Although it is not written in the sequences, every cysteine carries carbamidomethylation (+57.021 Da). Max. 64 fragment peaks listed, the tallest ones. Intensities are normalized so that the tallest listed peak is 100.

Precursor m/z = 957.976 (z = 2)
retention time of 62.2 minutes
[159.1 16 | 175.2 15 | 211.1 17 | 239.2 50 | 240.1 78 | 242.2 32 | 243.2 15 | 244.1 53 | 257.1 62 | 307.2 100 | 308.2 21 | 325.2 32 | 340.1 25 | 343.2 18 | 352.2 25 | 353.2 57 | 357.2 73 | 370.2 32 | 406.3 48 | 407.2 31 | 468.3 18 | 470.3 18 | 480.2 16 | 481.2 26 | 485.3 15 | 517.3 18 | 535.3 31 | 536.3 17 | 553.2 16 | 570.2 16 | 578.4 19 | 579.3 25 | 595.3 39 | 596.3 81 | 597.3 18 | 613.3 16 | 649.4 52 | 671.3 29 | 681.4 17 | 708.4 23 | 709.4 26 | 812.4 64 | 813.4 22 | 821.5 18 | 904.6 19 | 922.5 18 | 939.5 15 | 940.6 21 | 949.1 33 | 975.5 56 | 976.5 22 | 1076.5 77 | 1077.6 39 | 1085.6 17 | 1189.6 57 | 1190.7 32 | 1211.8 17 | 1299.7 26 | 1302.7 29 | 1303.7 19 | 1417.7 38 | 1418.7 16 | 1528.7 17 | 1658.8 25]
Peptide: QQLQDLLTYYNEVCK
Match confidence: 99%
Could also be: n/a
PTMs: only the fixed ones; Calculated mass: 1913.9193 Da; Matched intensity: 71%; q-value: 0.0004; Protein: Uncharacterized protein (Tb07.5F10.840, Q57UM3); Protein's organism: Trypanosoma brucei; Observed mass: 1913.937 Da
Fragment matches:
m/z 239.2: b2-18
m/z 240.1: b2-17
m/z 257.1: b2
m/z 307.2: y2
m/z 352.2: b3-18
m/z 353.2: b3-17
m/z 370.2: b3
m/z 406.3: y3
m/z 470.3: a4
m/z 480.2: b4-18
m/z 481.2: b4-17
m/z 517.3: y4-18
m/z 535.3: y4
m/z 595.3: b5-18 or y9^2
m/z 596.3: b5-17
m/z 597.3: b5-17 iso1
m/z 613.3: b5
m/z 649.4: y5
m/z 708.4: b6-18
m/z 709.4: b6-17
m/z 812.4: y6
m/z 813.4: y6 iso1
m/z 821.5: b7-18
m/z 922.5: b8-18
m/z 940.6: b8
m/z 949.1: precursor-18^2
m/z 975.5: y7
m/z 976.5: y7 iso1
m/z 1076.5: y8
m/z 1077.6: y8 iso1
m/z 1085.6: b9-18
m/z 1189.6: y9
m/z 1190.7: y9 iso1
m/z 1302.7: y10
m/z 1303.7: y10 iso1
m/z 1417.7: y11
m/z 1418.7: y11 iso1
m/z 1528.7: y12-17
m/z 1658.8: y13

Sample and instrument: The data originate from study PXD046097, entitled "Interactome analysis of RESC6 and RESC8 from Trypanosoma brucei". Source species: Trypanosoma brucei. Sample details: strain: procyclic form 29-13; material: mitochondrial extract; extract: streptavidin pulldown of biotinylated proteins; genotype: RESC8-TurboID, RESC14 RNAi. Proteins were cut into peptides with trypsin. Spectra were recorded on Orbitrap Fusion Lumos using HCD fragmentation. Fragment tolerance: 0.5 m/z.